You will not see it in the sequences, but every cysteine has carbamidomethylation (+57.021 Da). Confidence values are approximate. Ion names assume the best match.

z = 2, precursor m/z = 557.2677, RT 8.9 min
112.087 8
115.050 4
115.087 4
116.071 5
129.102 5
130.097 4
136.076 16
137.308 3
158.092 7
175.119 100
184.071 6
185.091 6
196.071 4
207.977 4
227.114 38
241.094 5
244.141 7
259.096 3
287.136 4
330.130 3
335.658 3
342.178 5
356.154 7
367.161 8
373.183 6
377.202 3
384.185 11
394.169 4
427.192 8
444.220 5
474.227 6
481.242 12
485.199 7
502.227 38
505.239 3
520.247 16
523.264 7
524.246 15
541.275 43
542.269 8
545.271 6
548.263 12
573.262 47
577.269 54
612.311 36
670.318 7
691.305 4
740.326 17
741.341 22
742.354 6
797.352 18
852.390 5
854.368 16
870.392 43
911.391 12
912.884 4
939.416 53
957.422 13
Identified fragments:
m/z 175.119: y1
m/z 444.220: y4
m/z 541.275: y5
m/z 612.311: y6
m/z 870.392: y8
m/z 244.141: b2
m/z 373.183: b3
m/z 502.227: b4
m/z 573.262: b5
m/z 287.136: b5 2+
m/z 670.318: b6
m/z 335.658: b6 2+
m/z 384.185: b7 2+
m/z 939.416: b9
m/z 158.092: y1-NH3
m/z 427.192: y4-NH3
m/z 523.264: y5-H2O
m/z 524.246: y5-NH3
m/z 852.390: y8-H2O
m/z 505.239: y9-NH3 2+
m/z 227.114: b2-NH3
m/z 356.154: b3-NH3
m/z 485.199: b4-NH3
m/z 474.227: a4
m/z 545.271: a5
m/z 548.263: precursor-H2O 2+
m/z 330.130: EEA internal
m/z 367.161: PPGD internal
m/z 112.087: imm(R-NH3)
Candidate: SREEAPPGDR
ID confidence: high
Modifications: none
Elemental formula: C44H72N16O18
Calculated mass: 1112.5210 Da
Explained intensity: 66%
Cleavages seen: 7 of 9
Measured neutral mass: 1112.521 Da
Residues whose order the peaks leave open: S1-R2, G8-D9

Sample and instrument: The digestion used trypsin. Instrument used: Q Exactive.